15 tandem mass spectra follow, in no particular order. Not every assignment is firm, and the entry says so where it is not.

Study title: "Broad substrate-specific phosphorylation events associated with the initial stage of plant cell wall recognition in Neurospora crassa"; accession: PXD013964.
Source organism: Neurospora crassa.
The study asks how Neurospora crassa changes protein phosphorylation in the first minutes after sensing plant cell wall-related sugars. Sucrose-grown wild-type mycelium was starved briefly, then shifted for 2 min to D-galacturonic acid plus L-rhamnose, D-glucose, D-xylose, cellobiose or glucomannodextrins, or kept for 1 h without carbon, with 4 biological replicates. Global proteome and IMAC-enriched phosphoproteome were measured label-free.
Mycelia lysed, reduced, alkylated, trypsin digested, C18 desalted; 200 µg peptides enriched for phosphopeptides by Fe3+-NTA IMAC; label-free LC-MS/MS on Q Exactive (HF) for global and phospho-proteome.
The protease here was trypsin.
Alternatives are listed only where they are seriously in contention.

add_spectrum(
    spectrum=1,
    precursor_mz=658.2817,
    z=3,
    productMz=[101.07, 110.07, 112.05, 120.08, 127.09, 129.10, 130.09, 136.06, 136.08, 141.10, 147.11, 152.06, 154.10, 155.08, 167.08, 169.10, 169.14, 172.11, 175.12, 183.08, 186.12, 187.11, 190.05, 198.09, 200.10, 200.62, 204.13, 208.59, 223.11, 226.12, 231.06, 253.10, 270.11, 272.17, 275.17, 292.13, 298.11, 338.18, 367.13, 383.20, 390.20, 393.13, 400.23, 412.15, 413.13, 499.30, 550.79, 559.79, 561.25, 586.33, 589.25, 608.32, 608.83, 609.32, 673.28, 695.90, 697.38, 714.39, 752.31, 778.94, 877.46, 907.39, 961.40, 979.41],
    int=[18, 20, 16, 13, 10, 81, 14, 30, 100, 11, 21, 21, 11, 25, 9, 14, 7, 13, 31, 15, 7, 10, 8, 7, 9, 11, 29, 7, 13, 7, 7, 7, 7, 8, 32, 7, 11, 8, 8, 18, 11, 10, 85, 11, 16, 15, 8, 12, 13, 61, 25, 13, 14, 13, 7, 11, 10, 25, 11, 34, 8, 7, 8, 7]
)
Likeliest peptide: S[Phospho]RS[Phospho]PVYGTSYQSVPAGR isolated at M+1
Certainty: 0.85
Cleavages seen: 6 of 16
Protein match: DUF7892 domain-containing protein (NCU09807, Q7SDJ4)
Residues: 1244-1260
Residues the ladder does not order: S1-S9, P14-G16
Labelled peaks: 101.07 = Q immonium, 136.08 = Y immonium, 175.12 = y1, 200.62 = y4++, 383.20 = y4-NH3, 393.13 = b3-H3PO4, 400.23 = y4, 499.30 = y5, 586.33 = y6, 589.25 = b5-H3PO4, 714.39 = y7, 752.31 = b6-H3PO4, 877.46 = y8

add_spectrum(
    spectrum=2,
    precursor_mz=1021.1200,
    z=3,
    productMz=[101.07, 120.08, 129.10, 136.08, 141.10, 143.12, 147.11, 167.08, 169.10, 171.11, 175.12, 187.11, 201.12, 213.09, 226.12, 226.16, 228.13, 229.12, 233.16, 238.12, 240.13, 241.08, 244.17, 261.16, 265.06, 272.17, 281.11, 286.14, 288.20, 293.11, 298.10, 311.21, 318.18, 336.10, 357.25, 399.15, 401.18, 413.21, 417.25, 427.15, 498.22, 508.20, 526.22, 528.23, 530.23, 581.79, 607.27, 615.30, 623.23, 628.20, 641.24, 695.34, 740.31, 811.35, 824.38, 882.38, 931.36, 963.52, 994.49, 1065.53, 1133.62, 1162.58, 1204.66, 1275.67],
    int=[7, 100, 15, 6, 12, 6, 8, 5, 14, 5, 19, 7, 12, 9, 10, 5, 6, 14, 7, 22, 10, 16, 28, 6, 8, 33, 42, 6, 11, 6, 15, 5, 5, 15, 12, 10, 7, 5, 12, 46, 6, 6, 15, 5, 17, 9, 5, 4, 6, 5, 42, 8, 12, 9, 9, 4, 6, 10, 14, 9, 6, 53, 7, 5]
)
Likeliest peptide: S[Phospho]PAYEPSLDDGSGSDVQLPAGLEYDELR isolated at M+1
Certainty: 0.90
Cleavages seen: 12 of 27
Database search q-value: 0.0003
Protein match: C3H1-type domain-containing protein (NCU04254, Q7S7T0)
Residues: 1186-1213
Residues the ladder does not order: S1-P2, Y4-E5, P6-Q17, G21-L22, Y24-D25
Labelled peaks: 101.07 = Q immonium, 136.08 = Y immonium, 167.08 = b2-H3PO4, 175.12 = y1, 226.12 = internal-PAG, 238.12 = b3-H3PO4, 265.06 = b2, 288.20 = y2, 336.10 = b3, 413.21 = internal-PSLD, 417.25 = y3, 528.23 = internal-PSLDD, 530.23 = b5-H3PO4, 581.79 = y10++, 628.20 = b5, 695.34 = y5, 824.38 = y6, 994.49 = y8, 1065.53 = y9, 1162.58 = y10, 1275.67 = y11

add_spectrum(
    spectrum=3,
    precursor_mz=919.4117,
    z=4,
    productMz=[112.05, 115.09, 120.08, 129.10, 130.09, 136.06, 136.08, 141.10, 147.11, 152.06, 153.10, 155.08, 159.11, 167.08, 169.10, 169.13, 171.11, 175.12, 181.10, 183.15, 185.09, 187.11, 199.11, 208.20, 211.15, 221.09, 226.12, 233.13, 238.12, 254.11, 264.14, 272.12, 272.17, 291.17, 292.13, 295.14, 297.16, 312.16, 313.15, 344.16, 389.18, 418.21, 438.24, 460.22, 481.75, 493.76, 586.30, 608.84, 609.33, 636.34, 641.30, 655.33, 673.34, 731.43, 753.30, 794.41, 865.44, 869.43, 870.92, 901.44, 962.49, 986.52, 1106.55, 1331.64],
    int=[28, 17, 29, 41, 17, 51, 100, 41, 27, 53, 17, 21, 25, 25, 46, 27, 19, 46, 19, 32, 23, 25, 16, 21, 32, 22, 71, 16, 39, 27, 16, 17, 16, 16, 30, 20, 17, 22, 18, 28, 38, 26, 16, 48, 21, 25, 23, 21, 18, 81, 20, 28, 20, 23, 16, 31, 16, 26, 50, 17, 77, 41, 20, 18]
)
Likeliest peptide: SVYGAYPGPPSPASPMPSS[Phospho]PYTAGPAGSPAGTPTFGSK isolated at M+1
Certainty: 0.35
Next best: SVYGAYPGPPS[Phospho]PASPMPSSPYTAGPAGSPAGTPTFGSK isolated at M+1 (0.15); SVYGAYPGPPSPASPMPSSPY[Phospho]TAGPAGSPAGTPTFGSK isolated at M+1 (0.10); SVYGAYPGPPSPAS[Phospho]PMPSSPYTAGPAGSPAGTPTFGSK isolated at M+1 (0.10)
Labelled peaks, taking the likeliest candidate: 120.08 = F immonium, 129.10 = y1-H2O, 130.09 = y1-NH3, 136.08 = Y immonium, 147.11 = y1, 159.11 = a2, 169.10 = b2-H2O, 187.11 = b2, 226.12 = internal-AGP, 291.17 = y3, 292.13 = internal-YGA, 297.16 = internal-AGPA, 313.15 = internal-PAGS, 389.18 = b4-H2O, 438.24 = y4, 460.22 = b5-H2O, 481.75 = y10++, 636.34 = y6, 641.30 = b6, 794.41 = y8, 865.44 = y9, 962.49 = y10, 1106.55 = y12, 1331.64 = b14

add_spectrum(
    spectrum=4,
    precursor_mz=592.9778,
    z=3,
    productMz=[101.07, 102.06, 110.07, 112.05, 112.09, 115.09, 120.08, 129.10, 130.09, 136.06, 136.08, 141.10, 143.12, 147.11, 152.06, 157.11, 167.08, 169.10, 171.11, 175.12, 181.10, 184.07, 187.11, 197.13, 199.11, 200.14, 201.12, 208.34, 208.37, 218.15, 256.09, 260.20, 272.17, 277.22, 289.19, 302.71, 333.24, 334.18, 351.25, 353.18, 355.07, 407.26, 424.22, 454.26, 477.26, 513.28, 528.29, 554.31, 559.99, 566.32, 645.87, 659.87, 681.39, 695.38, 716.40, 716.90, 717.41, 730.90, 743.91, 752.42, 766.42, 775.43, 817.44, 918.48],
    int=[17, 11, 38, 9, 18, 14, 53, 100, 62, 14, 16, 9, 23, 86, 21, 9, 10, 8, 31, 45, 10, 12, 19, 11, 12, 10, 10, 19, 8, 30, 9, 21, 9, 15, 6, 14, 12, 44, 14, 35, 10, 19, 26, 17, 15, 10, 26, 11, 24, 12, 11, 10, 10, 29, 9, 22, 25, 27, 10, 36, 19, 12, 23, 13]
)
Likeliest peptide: RLSTSTGS[Phospho]PRPPVAAAK isolated at M+1
Certainty: 0.25
Next best: RLSTST[Phospho]GSPRPPVAAAK isolated at M+1 (0.15); RLS[Phospho]TSTGSPRPPVAAAK isolated at M+1 (0.15); RLSTS[Phospho]TGSPRPPVAAAK isolated at M+1 (0.15)
Labelled peaks, taking the likeliest candidate: 112.09 = R-NH3 immonium, 129.10 = y1-H2O, 130.09 = y1-NH3, 147.11 = y1, 200.14 = y2-H2O, 201.12 = y2-NH3, 218.15 = y2, 289.19 = y3, 513.28 = b10-H3PO4++, 528.29 = b5-NH3, 559.99 = p-H3PO4+++, 659.87 = b13-H3PO4++, 695.38 = b14-H3PO4++, 730.90 = b15-H3PO4++, 766.42 = b16-H3PO4++

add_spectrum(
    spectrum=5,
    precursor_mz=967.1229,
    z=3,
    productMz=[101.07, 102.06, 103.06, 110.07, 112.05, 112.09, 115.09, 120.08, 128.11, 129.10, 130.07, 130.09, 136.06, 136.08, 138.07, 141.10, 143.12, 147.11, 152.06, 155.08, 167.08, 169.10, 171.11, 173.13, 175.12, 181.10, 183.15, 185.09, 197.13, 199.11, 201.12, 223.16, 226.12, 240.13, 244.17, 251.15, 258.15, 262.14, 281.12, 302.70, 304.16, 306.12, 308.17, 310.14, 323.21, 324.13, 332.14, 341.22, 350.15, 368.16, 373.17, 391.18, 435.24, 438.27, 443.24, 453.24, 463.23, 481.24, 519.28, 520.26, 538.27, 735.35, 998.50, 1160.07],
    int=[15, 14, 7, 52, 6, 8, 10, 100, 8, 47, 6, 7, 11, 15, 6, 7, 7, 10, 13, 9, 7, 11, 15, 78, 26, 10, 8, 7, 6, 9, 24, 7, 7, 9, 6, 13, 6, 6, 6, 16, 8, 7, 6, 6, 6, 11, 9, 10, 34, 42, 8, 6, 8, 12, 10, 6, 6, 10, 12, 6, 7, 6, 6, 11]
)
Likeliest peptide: ETHLGPLSSPFSRS[Phospho]PSTSTITDKEDK isolated at M+2
Certainty: 0.30
Next best: ETHLGPLSS[Phospho]PFSRSPSTSTITDKEDK isolated at M+2 (0.15); ETHLGPLSSPFSRSPSTS[Phospho]TITDKEDK isolated at M+2 (0.10); ETHLGPLSSPFS[Phospho]RSPSTSTITDKEDK isolated at M+2 (0.10)
Labelled peaks, taking the likeliest candidate: 102.06 = a1, 110.07 = H immonium, 112.09 = R-NH3 immonium, 120.08 = F immonium, 129.10 = y1-H2O, 130.09 = y1-NH3, 147.11 = y1, 262.14 = y2, 308.17 = internal-HLG, 350.15 = b3-H2O, 368.16 = b3, 373.17 = y3-H2O, 391.18 = y3, 453.24 = a4, 463.23 = b4-H2O, 481.24 = b4, 519.28 = y4, 520.26 = b5-H2O, 538.27 = b5, 735.35 = y6, 1160.07 = y22-H3PO4++

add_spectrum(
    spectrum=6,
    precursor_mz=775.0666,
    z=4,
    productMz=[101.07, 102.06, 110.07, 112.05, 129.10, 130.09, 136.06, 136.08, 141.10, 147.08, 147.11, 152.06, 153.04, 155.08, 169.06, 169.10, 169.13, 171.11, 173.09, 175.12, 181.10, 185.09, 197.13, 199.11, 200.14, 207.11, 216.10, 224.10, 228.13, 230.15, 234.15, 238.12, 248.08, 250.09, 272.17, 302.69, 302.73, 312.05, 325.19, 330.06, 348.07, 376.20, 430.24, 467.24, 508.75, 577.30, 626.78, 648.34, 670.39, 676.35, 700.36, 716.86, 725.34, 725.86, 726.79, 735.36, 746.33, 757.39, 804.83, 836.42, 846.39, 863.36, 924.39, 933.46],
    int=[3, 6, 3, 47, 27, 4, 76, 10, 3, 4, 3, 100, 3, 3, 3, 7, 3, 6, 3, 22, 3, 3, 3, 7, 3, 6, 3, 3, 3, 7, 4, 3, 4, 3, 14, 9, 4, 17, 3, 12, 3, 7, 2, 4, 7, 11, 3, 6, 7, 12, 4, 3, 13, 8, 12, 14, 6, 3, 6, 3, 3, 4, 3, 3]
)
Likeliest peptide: TKEGNTDPS[Phospho]S[Phospho]TSHPTSPVT[Phospho]PTSASSLDR
Certainty: 0.35
Next best: TKEGNTDPS[Phospho]ST[Phospho]SHPTSPVT[Phospho]PTSASSLDR (0.20); TKEGNTDPSS[Phospho]T[Phospho]SHPTSPVT[Phospho]PTSASSLDR (0.15); TKEGNTDPS[Phospho]S[Phospho]TSHPTS[Phospho]PVTPTSASSLDR (0.05)
Labelled peaks, taking the likeliest candidate: 102.06 = E immonium, 110.07 = H immonium, 175.12 = y1, 230.15 = b2, 467.24 = y9++, 508.75 = y10-H3PO4++, 577.30 = y5, 648.34 = y6, 735.36 = y7, 746.33 = b7, 836.42 = y8, 933.46 = y9

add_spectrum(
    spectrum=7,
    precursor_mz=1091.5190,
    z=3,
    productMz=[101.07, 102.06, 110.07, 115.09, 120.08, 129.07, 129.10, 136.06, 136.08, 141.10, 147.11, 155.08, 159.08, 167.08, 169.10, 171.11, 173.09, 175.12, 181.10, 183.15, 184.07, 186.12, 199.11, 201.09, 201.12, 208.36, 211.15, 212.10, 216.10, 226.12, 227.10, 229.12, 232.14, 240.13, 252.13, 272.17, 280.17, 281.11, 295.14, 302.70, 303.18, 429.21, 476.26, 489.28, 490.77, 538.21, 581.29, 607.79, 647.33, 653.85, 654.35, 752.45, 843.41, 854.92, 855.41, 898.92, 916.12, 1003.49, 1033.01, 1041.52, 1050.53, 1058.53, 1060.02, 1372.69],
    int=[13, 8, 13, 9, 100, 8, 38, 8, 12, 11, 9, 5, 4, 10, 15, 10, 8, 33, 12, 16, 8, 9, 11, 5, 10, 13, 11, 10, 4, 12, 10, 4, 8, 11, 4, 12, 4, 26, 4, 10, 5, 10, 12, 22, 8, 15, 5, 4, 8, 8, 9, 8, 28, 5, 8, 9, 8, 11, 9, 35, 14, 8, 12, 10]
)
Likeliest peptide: GKNEPLSGTST[Phospho]PLLSPNAPDENGRGPDLNSR isolated at M+2
Certainty: 0.20
Next best: GKNEPLS[Phospho]GTSTPLLSPNAPDENGRGPDLNSR isolated at M+2 (0.15); GKNEPLSGTS[Phospho]TPLLSPNAPDENGRGPDLNSR isolated at M+2 (0.10); GKNEPLSGTSTPLLS[Phospho]PNAPDENGRGPDLNSR isolated at M+2 (0.10)
Labelled peaks, taking the likeliest candidate: 102.06 = E immonium, 169.10 = b2-NH3, 175.12 = y1, 186.12 = b2, 272.17 = a3, 429.21 = b4, 489.28 = y4, 607.79 = y11++, 854.92 = y16++, 1060.02 = y20++, 1372.69 = y27-H3PO4++

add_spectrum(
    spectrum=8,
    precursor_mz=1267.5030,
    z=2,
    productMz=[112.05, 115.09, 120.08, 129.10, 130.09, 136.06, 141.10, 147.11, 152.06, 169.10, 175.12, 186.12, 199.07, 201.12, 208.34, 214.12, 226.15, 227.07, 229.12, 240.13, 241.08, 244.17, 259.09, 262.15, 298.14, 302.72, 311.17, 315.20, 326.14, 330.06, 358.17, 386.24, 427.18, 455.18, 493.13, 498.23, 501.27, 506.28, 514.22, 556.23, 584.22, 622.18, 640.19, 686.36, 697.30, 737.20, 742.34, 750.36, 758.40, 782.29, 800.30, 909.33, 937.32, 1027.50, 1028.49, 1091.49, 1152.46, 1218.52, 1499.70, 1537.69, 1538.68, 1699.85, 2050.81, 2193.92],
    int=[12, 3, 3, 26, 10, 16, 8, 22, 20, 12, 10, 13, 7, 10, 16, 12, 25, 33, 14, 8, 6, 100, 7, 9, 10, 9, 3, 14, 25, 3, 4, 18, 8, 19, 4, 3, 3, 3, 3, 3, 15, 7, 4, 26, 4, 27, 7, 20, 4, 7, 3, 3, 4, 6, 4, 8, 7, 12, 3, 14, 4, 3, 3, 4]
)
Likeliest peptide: NVEEDNESDLS[Phospho]EPEDPM[Oxidation]MLSR isolated at M+2
Certainty: 0.70
Next best: NVEEDNES[Phospho]DLSEPEDPM[Oxidation]MLSR isolated at M+2 (0.10)
Labelled peaks, taking the likeliest candidate: 175.12 = y1, 186.12 = a2, 214.12 = b2, 262.15 = y2, 326.14 = b3-NH3, 455.18 = b4-NH3, 506.28 = y4, 686.36 = y6-CH4SO, 750.36 = y6, 1091.49 = y9

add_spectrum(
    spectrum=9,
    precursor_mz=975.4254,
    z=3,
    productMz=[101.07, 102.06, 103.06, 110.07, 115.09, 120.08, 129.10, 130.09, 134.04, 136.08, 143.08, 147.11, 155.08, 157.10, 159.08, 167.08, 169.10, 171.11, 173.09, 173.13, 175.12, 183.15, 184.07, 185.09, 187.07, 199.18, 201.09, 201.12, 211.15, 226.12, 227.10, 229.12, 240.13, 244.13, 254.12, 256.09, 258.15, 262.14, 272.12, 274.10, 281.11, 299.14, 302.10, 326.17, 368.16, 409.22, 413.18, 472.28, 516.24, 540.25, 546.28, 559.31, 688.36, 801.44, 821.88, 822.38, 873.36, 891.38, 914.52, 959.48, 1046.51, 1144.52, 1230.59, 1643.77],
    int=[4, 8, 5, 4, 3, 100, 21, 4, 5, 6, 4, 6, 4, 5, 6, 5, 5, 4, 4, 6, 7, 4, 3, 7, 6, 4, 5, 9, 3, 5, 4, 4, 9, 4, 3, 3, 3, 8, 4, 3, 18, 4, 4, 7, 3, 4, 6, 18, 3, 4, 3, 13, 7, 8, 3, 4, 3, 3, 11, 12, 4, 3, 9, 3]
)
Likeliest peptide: FS[Phospho]GTDLEYSDDELGEDGVLLESPLDK isolated at M+1
Certainty: 0.25
Next best: FSGTDLEYS[Phospho]DDELGEDGVLLESPLDK isolated at M+1 (0.25); FSGT[Phospho]DLEYSDDELGEDGVLLESPLDK isolated at M+1 (0.20); FSGTDLEY[Phospho]SDDELGEDGVLLESPLDK isolated at M+1 (0.20)
Protein match: Nonsense-mediated mRNA decay protein (NCU01939, Q7SDN4)
Residues: 960-985
Labelled peaks, taking the likeliest candidate: 102.06 = E immonium, 120.08 = F immonium, 129.10 = y1-H2O, 130.09 = y1-NH3, 136.08 = Y immonium, 147.11 = y1, 244.13 = y2-H2O, 256.09 = internal-GTD-H2O, 262.14 = y2, 272.12 = internal-DGV, 274.10 = internal-GTD, 302.10 = internal-GED, 326.17 = internal-PLD, 472.28 = y4, 559.31 = y5, 688.36 = y6, 801.44 = y7, 914.52 = y8

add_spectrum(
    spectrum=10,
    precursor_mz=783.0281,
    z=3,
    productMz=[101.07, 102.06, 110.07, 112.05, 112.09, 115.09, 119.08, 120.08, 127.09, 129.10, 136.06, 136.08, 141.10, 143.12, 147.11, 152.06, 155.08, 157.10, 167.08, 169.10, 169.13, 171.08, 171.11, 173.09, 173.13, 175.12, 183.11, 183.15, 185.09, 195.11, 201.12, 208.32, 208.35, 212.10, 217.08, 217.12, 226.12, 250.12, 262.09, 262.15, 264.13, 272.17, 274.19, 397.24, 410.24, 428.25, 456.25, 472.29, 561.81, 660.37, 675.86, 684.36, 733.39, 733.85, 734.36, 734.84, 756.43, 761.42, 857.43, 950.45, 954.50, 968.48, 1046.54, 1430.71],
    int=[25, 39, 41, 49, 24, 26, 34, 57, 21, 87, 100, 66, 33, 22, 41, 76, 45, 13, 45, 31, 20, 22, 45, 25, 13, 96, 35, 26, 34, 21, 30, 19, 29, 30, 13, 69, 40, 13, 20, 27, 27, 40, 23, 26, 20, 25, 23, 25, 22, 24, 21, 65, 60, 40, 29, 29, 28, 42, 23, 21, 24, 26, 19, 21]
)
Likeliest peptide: RQT[Phospho]GM[Oxidation]GALGSTSGPGMTTSPVTR isolated at M+1
Certainty: 0.30
Next best: RQTGM[Oxidation]GALGS[Phospho]TSGPGMTTSPVTR isolated at M+1 (0.20); RQTGM[Oxidation]GALGSTS[Phospho]GPGMTTSPVTR isolated at M+1 (0.05); RQTGM[Oxidation]GALGST[Phospho]SGPGMTTSPVTR isolated at M+1 (0.05)
Labelled peaks, taking the likeliest candidate: 101.07 = Q immonium, 112.09 = R-NH3 immonium, 175.12 = y1, 472.29 = y4, 660.37 = y6, 761.42 = y7, 1046.54 = y10

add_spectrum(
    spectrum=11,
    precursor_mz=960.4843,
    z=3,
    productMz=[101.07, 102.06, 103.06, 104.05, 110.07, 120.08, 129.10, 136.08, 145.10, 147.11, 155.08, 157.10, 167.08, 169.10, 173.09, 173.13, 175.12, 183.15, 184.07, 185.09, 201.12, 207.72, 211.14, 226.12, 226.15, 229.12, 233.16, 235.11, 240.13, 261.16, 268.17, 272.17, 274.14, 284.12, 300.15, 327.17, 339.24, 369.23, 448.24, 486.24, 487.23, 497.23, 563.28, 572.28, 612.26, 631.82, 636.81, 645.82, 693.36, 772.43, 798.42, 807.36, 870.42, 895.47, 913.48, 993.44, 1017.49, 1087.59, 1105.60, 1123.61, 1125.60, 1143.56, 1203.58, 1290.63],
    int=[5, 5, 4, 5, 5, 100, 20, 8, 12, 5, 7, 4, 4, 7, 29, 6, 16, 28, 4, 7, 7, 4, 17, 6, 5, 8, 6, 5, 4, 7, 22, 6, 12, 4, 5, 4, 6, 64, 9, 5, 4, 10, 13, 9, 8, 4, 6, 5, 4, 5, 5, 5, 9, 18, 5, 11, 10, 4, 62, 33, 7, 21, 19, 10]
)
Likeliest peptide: TATPIKGEETDFLATVPLPSSSVS[Phospho]PPR isolated at M+2
Certainty: 0.40
Next best: TATPIKGEETDFLATVPLPSSS[Phospho]VSPPR isolated at M+2 (0.20); TATPIKGEETDFLATVPLPSS[Phospho]SVSPPR isolated at M+2 (0.15); TATPIKGEETDFLATVPLPS[Phospho]SSVSPPR isolated at M+2 (0.15)
Protein match: Mannose-1-phosphate guanyltransferase (NCU03548, Q1K4M0)
Residues: 178-204
Labelled peaks, taking the likeliest candidate: 102.06 = E immonium, 120.08 = F immonium, 145.10 = a2, 155.08 = b2-H2O, 157.10 = internal-PS-CO, 167.08 = internal-PS-H2O, 173.09 = b2, 173.13 = internal-TV-CO, 175.12 = y1, 183.15 = internal-PI-CO, 185.09 = internal-PS, 201.12 = internal-TV, 211.14 = internal-PI, 233.16 = internal-FL-CO, 261.16 = internal-FL, 272.17 = y2, 274.14 = b3, 339.24 = internal-PIK, 369.23 = y3, 448.24 = y9-H3PO4++, 497.23 = y9++, 563.28 = b11-H2O++, 572.28 = b11++, 636.81 = b12-H2O++, 645.82 = b12++, 693.36 = b13-H2O++, 895.47 = y9-H3PO4, 993.44 = y9, 1105.60 = y11-H3PO4, 1143.56 = b11, 1203.58 = y11, 1290.63 = b12

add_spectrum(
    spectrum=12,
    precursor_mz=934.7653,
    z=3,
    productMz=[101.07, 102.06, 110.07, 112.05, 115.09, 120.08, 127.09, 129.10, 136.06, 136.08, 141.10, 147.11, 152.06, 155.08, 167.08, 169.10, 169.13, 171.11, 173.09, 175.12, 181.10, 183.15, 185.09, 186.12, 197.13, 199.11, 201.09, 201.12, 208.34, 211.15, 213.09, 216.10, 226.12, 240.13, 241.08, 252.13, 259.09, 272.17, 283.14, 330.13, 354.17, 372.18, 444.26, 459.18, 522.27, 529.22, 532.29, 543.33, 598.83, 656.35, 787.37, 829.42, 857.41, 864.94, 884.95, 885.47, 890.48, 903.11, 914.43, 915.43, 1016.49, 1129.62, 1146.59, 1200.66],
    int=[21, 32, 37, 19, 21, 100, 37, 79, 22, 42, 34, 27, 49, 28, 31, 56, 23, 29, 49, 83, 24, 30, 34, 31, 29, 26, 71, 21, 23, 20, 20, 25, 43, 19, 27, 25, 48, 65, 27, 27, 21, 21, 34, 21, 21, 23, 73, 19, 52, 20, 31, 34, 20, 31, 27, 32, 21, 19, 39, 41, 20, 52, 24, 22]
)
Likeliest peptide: none found

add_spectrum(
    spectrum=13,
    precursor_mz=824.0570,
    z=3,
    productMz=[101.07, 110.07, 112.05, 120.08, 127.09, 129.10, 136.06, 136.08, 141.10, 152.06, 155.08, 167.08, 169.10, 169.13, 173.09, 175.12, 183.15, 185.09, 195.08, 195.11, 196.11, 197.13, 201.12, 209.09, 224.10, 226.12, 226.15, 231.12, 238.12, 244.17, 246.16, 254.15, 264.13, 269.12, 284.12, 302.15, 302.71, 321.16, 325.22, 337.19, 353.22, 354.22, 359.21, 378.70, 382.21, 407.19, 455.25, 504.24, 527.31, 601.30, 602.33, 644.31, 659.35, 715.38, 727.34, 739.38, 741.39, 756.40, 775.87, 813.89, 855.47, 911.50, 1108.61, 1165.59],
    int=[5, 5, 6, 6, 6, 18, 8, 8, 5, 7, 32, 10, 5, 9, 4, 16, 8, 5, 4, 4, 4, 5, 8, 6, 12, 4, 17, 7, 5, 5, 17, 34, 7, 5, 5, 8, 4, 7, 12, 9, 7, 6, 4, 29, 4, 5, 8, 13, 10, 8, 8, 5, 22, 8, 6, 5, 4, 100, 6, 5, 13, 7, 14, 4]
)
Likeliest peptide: GS[Phospho]PPPPET[Phospho]PIVEPGVVPGGGIEAR isolated at M+1
Certainty: 0.90
Cleavages seen: 7 of 23
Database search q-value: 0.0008
Protein match: Fso1 (so, Q7SDK1)
Residues: 259-282
Residues the ladder does not order: G1-E12, P13-V15, G19-E22
Labelled peaks: 175.12 = y1, 224.10 = b3-H3PO4, 246.16 = y2, 254.15 = internal-PGV, 269.12 = internal-PGGG, 284.12 = internal-EPG, 321.16 = b4-H3PO4, 353.22 = internal-PGVV, 378.70 = y8++, 382.21 = internal-PGGGI, 602.33 = y6, 644.31 = b7-H3PO4, 659.35 = y7, 739.38 = y8-NH3, 756.40 = y8, 855.47 = y9, 1108.61 = y12

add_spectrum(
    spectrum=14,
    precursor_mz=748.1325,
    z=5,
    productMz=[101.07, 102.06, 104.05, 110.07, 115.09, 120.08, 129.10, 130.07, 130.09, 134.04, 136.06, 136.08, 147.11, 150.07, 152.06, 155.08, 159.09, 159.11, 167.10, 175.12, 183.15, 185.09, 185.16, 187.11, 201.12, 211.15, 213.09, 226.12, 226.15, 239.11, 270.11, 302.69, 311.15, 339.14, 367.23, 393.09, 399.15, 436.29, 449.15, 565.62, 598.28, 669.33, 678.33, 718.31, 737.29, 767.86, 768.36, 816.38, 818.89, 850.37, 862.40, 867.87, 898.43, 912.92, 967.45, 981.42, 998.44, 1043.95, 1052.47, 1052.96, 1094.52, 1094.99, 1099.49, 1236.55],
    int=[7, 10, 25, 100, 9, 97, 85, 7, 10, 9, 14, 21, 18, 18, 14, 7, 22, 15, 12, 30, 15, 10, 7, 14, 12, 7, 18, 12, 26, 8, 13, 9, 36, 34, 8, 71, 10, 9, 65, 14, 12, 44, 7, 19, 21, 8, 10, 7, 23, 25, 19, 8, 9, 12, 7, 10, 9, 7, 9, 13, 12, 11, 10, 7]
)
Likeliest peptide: GSGHPDADLMNNKLPEHTSPSDVRDS[Phospho]YTTEQTR isolated at M+1
Certainty: 0.65
Next best: GSGHPDADLMNNKLPEHTSPSDVRDSYT[Phospho]TEQTR isolated at M+1 (0.05); GSGHPDADLMNNKLPEHTSPSDVRDSYTTEQT[Phospho]R isolated at M+1 (0.05); GSGHPDADLMNNKLPEHTSPSDVRDSYTT[Phospho]EQTR isolated at M+1 (0.05)
Protein match: MARVEL domain-containing protein (NCU03735, Q1K7X4)
Residues: 206-238
Labelled peaks, taking the likeliest candidate: 101.07 = Q immonium, 102.06 = E immonium, 104.05 = M immonium, 110.07 = H immonium, 136.08 = Y immonium, 175.12 = y1, 311.15 = a4, 339.14 = b4, 399.15 = internal-PDAD, 669.33 = y11-H3PO4++, 718.31 = y11++, 737.29 = b8, 818.89 = y14-H3PO4++, 850.37 = b9, 862.40 = y15-H3PO4++, 867.87 = y14++, 898.43 = y7, 912.92 = y16-H3PO4++, 967.45 = y8-H3PO4, 981.42 = b10, 1094.52 = y19-H3PO4++

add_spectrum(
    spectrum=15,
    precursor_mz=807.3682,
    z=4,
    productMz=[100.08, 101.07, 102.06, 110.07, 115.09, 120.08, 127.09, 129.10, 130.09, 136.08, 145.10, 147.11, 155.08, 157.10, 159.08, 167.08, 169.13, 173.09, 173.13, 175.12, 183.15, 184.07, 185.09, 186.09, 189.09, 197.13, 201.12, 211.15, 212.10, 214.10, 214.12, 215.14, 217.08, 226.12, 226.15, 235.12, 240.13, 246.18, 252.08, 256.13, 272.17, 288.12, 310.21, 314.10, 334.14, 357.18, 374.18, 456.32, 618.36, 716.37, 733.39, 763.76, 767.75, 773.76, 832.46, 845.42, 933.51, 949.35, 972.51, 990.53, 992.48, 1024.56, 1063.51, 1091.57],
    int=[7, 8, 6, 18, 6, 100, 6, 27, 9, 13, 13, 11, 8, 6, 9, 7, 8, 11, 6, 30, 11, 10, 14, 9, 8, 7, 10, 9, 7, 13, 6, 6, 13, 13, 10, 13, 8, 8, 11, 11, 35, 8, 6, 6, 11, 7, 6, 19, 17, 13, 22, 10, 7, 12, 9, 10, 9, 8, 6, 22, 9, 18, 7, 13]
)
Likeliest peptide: ATTTATPPHNDS[Phospho]ADDLFADLTGTVDQTTIR isolated at M+1
Certainty: 0.50
Next best: ATTTAT[Phospho]PPHNDSADDLFADLTGTVDQTTIR isolated at M+1 (0.30)
Labelled peaks, taking the likeliest candidate: 101.07 = Q immonium, 110.07 = H immonium, 120.08 = F immonium, 145.10 = a2, 155.08 = b2-H2O, 159.08 = internal-TG, 173.09 = b2, 173.13 = internal-TV-CO, 175.12 = y1, 197.13 = internal-LT-H2O, 201.12 = internal-TV, 215.14 = internal-LT, 235.12 = internal-PH, 256.13 = b3-H2O, 334.14 = internal-FAD, 357.18 = b4-H2O, 618.36 = y5, 716.37 = y6-NH3, 733.39 = y6, 832.46 = y7, 933.51 = y8, 972.51 = y9-H2O, 990.53 = y9, 992.48 = b10, 1091.57 = y10